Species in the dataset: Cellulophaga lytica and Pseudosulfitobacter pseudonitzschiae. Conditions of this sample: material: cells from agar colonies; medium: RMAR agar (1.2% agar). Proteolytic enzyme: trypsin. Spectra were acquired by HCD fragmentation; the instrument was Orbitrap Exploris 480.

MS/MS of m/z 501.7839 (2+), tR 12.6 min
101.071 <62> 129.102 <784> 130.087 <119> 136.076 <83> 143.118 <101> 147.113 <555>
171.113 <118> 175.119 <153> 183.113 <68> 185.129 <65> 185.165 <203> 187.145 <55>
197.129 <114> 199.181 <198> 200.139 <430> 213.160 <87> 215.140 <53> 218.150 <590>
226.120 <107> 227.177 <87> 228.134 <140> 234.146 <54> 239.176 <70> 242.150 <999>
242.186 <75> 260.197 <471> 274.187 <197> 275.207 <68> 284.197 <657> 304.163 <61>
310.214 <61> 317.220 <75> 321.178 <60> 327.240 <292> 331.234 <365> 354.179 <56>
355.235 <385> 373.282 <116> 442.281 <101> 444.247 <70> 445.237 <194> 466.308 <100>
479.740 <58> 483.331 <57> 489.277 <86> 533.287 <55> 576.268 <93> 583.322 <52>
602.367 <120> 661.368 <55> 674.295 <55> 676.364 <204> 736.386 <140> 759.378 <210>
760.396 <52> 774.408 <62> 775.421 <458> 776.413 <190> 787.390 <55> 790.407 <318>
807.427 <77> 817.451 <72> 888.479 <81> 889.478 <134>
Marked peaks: y1-H2O (129.10), y1-NH3 (130.09), y1 (147.11), a2 (185.17), b2 (213.16), y2 (234.15), y8^2 (445.24), y5 (576.27), y7 (790.41), y8 (889.48)
Call: IVTLNNNSK
How sure: confident, 98%
Elemental formula: C42H75N13O15; Calculated mass: 1001.5506 Da; Backbone bonds with an ion: 5 of 8; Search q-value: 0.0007; Protein: Alpha-2-macroglobulin domain protein (Celly_2121, F0REG7); Residues: 1010-1018; Protein's organism: Cellulophaga lytica; Precursor neutral mass: 1001.553 Da
Likely co-fragmented peptide: TKPQQLASNTISSK, 3+, precursor 501.61. Ions: y3 (321.18), b5 (583.32), y7 (736.39), y8 (807.43)